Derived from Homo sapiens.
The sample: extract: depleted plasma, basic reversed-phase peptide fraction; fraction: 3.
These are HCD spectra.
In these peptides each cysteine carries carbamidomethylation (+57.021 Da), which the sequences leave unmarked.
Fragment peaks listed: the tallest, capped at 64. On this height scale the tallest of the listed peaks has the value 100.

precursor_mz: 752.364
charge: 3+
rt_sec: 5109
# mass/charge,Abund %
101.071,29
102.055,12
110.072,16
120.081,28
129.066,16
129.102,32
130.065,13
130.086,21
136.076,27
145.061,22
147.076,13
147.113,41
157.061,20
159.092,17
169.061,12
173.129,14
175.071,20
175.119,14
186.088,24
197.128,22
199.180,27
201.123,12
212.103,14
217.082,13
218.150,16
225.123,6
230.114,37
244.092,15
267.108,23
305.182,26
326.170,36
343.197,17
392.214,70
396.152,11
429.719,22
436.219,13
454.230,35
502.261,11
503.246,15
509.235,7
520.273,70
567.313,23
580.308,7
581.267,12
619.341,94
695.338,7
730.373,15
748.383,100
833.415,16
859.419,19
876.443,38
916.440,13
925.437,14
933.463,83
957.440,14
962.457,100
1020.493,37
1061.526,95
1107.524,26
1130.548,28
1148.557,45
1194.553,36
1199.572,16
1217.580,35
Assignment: [Gln->pyro-Glu]-QITQIEHEVSSSGQEVQSSAK (near certain)
Mods: cyclisation to pyroglutamate on the N-terminus
Calculated mass: 2254.0713 Da
Bonds covered: 18 of 20
Species: Homo sapiens
Neutral mass: 2254.070 Da
Residues whose order the peaks leave open: Q1-I2, E6-H7
Marked peaks: 101.071 imm Q | 102.055 imm E | 110.072 imm H | 129.102 y1-H2O | 130.086 y1-NH3 | 145.061 internal SG | 147.076 internal SS-CO | 147.113 y1 | 157.061 internal SS-H2O | 175.071 internal SS | 186.088 internal GQ | 197.128 a2 | 201.123 y2-NH3 | 212.103 internal TQ-H2O | 218.150 y2 | 225.123 b2 | 230.114 internal TQ | 267.108 internal EH | 305.182 y3 | 326.170 b3 | 343.197 internal ITQ | 392.214 y4 | 396.152 internal EHE | 429.719 y8-H2O 2+ | 436.219 b4-H2O | 454.230 b4 | 502.261 y5-H2O | 503.246 y5-NH3 | 509.235 internal IEHE | 520.273 y5 | 567.313 b5 | 619.341 y6 | 730.373 y7-H2O | 748.383 y7 | 833.415 b7 | 859.419 y8-NH3 | 876.443 y8 | 916.440 y9-NH3 | 933.463 y9 | 962.457 b8 | 1020.493 y10 | 1061.526 b9 | 1107.524 y11 | 1130.548 b10-H2O | 1148.557 b10 | 1194.553 y12 | 1217.580 b11-H2O